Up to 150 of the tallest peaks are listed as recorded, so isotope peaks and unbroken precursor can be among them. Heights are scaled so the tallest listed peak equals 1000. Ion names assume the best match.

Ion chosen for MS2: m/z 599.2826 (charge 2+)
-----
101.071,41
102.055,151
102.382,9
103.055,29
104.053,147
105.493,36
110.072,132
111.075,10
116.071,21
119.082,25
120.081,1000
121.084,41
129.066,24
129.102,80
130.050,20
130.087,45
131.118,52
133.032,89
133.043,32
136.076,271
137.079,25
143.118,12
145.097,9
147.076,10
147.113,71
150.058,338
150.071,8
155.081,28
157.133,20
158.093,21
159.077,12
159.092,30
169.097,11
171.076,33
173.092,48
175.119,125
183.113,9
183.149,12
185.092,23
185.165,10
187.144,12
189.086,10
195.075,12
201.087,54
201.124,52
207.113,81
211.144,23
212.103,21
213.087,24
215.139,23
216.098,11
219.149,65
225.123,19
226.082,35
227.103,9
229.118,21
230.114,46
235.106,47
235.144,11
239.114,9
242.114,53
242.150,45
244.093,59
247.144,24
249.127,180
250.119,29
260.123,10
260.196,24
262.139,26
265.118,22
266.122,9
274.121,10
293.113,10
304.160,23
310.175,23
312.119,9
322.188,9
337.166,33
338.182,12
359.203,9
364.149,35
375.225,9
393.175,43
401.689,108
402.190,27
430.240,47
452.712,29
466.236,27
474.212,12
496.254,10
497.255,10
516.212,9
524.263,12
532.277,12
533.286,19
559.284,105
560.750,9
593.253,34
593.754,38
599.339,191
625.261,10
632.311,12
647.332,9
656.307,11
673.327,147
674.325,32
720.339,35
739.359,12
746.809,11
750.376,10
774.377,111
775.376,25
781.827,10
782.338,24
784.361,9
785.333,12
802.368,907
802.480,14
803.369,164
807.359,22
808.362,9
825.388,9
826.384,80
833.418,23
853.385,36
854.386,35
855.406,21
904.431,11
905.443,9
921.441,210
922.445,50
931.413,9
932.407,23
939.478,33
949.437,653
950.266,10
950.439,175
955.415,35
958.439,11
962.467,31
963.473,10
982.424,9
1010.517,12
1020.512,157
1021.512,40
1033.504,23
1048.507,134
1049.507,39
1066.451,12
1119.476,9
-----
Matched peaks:
102.055: E immonium
104.053: M immonium
120.081: F immonium
121.084: F immonium 13C
145.097: internal TA-28
150.058: y1
155.081: internal TA-18
173.092: internal TA
201.087: internal AE
216.098: internal EN-28
219.149: internal FV-28
226.082: internal EN-18
244.093: internal EN
247.144: internal FV
249.127: y2
337.166: b6^2+
359.203: b3
393.175: b7-17^2+
401.689: b7^2+
402.190: b7^2+ 13C
430.240: b4
559.284: b5
673.327: b6
674.325: b6 13C
774.377: a7
775.376: a7 13C
784.361: b7-18
802.368: b7
803.369: b7 13C
921.441: a8
922.445: a8 13C
932.407: b8-17
949.437: b8
950.439: b8 13C
1020.512: a9
1021.512: a9 13C
1048.507: b9
1049.507: b9 13C
Ranking:
* RTTAENEFVM - 99%
Mods: none; Calculated mass: 1196.5496 Da; Matched intensity: 63%; Bond coverage: 7 of 9; From protein: Keratin, type II cytoskeletal 5 (KRT5, P13647); Organism: Homo sapiens; Termini: one end was not made by the enzyme

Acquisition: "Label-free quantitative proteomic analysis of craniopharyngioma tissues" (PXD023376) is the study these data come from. The sample under study is from Homo sapiens. Experimental condition: material: tumor tissue; clinical group: adamantinomatous craniopharyngioma. For digestion, trypsin was used. Run on Q Exactive Plus, fragmented with HCD.